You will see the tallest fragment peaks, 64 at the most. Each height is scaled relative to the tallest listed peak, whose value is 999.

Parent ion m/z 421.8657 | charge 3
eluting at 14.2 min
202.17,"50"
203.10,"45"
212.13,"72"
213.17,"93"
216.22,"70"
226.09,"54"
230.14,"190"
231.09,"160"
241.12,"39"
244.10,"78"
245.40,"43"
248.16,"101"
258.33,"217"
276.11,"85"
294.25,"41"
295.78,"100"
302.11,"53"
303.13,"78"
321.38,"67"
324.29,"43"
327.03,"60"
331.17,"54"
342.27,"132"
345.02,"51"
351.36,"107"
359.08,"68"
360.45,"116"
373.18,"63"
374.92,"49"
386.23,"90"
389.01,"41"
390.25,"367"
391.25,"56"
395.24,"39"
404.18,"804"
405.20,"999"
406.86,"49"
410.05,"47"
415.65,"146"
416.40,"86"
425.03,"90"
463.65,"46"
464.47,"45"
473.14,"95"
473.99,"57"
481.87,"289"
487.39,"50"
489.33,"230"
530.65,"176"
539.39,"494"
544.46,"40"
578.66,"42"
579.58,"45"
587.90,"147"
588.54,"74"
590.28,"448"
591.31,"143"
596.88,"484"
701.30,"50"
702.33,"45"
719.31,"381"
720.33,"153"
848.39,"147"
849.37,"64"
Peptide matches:
1. ADDNEETVSKR 0.99
Mods: none | Chemical formula: C49H82N16O23 | Monoisotopic mass: 1262.5739 Da | Share of listed intensity explained: 45% | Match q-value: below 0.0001 | From protein: Adenylate kinase (adk, P16304) | Taxon: Bacillus subtilis | Measured neutral mass: 1262.575 Da | Residues the ladder does not order: K10-R11
Fragment ions: 303.13 -> y2, 390.25 -> y3, 489.33 -> y4, 590.28 -> y5, 295.78 -> y5^2, 719.31 -> y6, 360.45 -> y6^2, 848.39 -> y7, 425.03 -> y7^2, 481.87 -> y8^2, 539.39 -> y9^2, 596.88 -> y10^2, 302.11 -> b3, 373.18 -> y3-NH3, 351.36 -> y6-H2O^2, 587.90 -> y10-H2O^2, 391.25 -> y3 13C, 591.31 -> y5 13C, 720.33 -> y6 13C, 849.37 -> y7 13C

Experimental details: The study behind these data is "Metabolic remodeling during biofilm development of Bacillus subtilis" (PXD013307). The sample analysed here came from Bacillus subtilis subsp. subtilis NCIB 3610 = ATCC 6051 = DSM 10. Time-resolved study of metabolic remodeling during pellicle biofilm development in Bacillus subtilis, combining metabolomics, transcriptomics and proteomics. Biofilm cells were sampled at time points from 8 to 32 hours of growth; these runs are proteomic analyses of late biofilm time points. Enzyme: trypsin. Precursor fragmentation: HCD. The fragment scans are low resolution (about ±0.5 m/z).